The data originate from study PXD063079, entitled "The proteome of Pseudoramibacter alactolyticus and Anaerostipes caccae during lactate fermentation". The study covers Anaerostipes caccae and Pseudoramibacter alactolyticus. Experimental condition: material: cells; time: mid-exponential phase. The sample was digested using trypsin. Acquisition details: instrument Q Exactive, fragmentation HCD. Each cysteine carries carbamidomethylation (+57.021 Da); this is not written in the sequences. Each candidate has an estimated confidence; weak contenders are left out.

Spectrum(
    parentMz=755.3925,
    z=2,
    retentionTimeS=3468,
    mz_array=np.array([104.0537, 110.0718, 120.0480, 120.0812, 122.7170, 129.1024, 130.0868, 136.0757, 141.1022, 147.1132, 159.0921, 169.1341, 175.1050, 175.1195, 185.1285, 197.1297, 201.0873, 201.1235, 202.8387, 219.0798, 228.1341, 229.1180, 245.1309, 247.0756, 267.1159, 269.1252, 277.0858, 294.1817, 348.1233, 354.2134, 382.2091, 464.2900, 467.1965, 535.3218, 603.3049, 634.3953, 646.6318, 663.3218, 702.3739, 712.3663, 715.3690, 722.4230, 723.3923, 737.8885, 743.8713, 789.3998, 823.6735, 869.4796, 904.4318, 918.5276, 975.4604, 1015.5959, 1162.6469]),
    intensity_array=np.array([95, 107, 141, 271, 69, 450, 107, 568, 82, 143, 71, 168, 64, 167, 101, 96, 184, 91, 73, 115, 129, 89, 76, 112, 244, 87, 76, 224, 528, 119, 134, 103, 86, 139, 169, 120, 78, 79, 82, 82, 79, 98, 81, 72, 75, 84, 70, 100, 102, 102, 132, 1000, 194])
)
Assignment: AEM[Oxidation]FPGNIVAGIFK (99%)
Elemental formula: C70H108N16O19S; Calculated mass: 1508.7697 Da; Precursor error: +0.5 ppm; Matched intensity: 50%; Cleavages seen: 8 of 13; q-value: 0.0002; Source protein: LemA family protein (ANACAC_02983, B0MHM1); Neutral mass: 1508.770 Da; Stretches of unproven order: A1-E2, P5-I8, G11-I12
Assigned peaks:
imm(M): 104.05
imm(F): 120.08
y1-H2O: 129.10
y1-NH3: 130.09
y1: 147.11
b2: 201.09
internal NI: 228.13
internal FP: 245.13
internal PGN: 269.13
internal EM[Oxidation]: 277.09
y2: 294.18
b3: 348.12
internal PGNI: 382.21
y4: 464.29
y5: 535.32
y6: 634.40
precursor-CH4SO²⁺: 723.39
b9: 975.46
y10: 1015.60